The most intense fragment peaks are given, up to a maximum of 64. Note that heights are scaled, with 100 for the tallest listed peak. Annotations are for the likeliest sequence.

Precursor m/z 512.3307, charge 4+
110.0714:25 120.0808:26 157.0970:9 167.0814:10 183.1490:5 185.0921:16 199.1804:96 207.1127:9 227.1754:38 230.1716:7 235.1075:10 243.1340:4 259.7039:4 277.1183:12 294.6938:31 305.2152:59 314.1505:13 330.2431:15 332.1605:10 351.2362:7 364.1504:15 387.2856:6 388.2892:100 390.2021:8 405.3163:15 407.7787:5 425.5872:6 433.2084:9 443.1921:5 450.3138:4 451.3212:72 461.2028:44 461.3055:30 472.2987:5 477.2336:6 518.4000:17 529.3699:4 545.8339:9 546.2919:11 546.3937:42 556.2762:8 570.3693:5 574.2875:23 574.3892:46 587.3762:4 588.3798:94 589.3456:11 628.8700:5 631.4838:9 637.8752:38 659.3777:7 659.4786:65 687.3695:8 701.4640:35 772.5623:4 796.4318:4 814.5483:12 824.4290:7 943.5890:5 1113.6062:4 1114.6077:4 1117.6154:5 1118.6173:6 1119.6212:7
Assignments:
451.32  y1 +K[+304.2071]
588.38  y2 +H
294.69  y2^2+
701.46  y3 +L
351.24  y3^2+
814.55  y4 +L
407.78  y4^2+
943.59  y5 +E
472.30  y5^2+
545.83  y6^2+ +F
589.35  y7^2+ +S
637.88  y8^2+ +P
425.59  y8^3+
227.18  b2 +IL
659.48  b3 +K[+304.2071]
330.24  b3^2+
772.56  b4 +L
570.37  y2-H2O
628.87  y8-H2O^2+
199.18  a2
631.48  a3
157.10  int PS-CO
167.08  int PS-H2O
185.09  int PS
207.11  int SF-CO
235.11  int SF
243.13  int EL
277.12  int FE
314.15  int PSF-H2O
332.16  int PSF
364.15  int SFE
390.20  int FEL
461.20  int PSFE
477.23  int SFEL
518.40  int LK[+304.2071]-CO
546.39  int LK[+304.2071]
574.29  int PSFEL
687.37  int PSFELL
110.07  immonium H
120.08  immonium F
305.22  whole tag
Proposed peptide: ILK[+304.2071]LPSFELLHK[+304.2071]
Conf.: 99%
Other possibilities: n/a
Calculated monoisotopic mass: 2045.2898 Da | Mass error: +1.9 ppm | Share of listed intensity explained: 75% | Bond coverage: 10 of 11 | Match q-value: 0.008 | Protein match: DNA damage-binding protein 1 (DDB1, Q16531) | Protein's organism: Homo sapiens

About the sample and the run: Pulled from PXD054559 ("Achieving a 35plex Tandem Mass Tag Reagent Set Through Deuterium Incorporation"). Sample source (organism): Homo sapiens. Sample conditions: material: cells. Digestion: trypsin. Fragmentation was done with HCD.